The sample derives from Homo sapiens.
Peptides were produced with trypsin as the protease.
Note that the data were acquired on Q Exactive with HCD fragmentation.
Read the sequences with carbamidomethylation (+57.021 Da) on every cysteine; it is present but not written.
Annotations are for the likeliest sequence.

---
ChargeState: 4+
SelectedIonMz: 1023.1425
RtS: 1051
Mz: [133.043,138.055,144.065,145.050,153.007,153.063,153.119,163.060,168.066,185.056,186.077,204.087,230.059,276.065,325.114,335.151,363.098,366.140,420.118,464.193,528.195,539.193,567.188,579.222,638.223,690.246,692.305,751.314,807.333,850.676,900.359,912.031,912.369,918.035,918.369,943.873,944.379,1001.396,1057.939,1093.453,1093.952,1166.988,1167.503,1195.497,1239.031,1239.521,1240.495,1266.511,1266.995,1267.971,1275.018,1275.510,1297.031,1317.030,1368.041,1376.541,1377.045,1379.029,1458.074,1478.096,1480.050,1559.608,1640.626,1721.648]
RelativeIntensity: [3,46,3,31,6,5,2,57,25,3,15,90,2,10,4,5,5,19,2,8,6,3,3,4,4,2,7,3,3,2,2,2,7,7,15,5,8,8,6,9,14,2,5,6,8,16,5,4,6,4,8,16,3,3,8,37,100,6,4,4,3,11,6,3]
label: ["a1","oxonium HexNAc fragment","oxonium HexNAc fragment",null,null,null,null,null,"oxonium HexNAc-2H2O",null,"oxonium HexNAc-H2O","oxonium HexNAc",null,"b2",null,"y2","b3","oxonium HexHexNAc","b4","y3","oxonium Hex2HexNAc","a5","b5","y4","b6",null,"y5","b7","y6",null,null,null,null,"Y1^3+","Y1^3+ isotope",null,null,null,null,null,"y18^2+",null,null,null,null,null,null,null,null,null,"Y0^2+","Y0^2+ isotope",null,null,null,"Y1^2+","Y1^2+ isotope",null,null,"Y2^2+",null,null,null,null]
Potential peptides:
- CDSGFALDSEERN(+1540.53)CTDIDECR | 0.90
Elemental formula: C156H249N33O88S3
Mass error: +5.5 ppm
Bond coverage: 11 of 20
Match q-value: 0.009
Source protein: Fibrillin-1 (FBN1, P35555)
Residues: 1055-1075
Protein's organism: Homo sapiens